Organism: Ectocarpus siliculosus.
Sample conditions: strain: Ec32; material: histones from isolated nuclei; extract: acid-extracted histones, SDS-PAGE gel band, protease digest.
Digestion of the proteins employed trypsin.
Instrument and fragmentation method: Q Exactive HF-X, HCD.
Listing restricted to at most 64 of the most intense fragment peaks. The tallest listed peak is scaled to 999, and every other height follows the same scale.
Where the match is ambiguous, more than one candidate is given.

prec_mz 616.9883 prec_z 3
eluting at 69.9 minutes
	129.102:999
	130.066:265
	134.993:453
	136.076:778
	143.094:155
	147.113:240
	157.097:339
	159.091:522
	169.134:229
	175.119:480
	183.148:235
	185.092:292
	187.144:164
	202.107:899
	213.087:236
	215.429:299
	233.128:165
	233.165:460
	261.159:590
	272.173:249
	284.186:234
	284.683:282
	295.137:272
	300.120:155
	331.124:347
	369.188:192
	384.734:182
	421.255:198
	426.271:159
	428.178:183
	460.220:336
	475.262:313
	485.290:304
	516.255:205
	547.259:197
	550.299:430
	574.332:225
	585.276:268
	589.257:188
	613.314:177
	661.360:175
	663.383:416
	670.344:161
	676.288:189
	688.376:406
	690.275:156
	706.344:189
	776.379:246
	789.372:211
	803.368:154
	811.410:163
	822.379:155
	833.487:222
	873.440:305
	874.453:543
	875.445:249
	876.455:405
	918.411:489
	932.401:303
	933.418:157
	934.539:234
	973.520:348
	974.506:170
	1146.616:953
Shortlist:
#1 PSQDFKPDTGLIEVFR, 99%
Modified residues: none | Elemental formula: C84H129N21O26 | Calculated mass: 1847.9418 Da | Matched intensity: 26% | Bond coverage: 10 of 15 | From protein: Pyruvate carboxylase (PYC, D8LCR8) | Residues: 404-419 | Species: Ectocarpus siliculosus | Measured neutral mass: 1847.943 Da | Order taken from the database: Q3-D4, F5-K6, P7-D8, G10-L11, V14-F15
Peaks accounted for:
y(10)	1146.616
y(1)	175.119
y(4)	550.299
y(5)	663.383
y(15) 2+	876.455
internal SQD	331.124
a(2)	157.097
b(2)	185.092
b(3)-H2O	295.137
b(11)-NH3 2+	585.276
y(8)	934.539
y(7)	833.487
y(3)	421.255
b(13)-NH3 2+	706.344
b(4)	428.178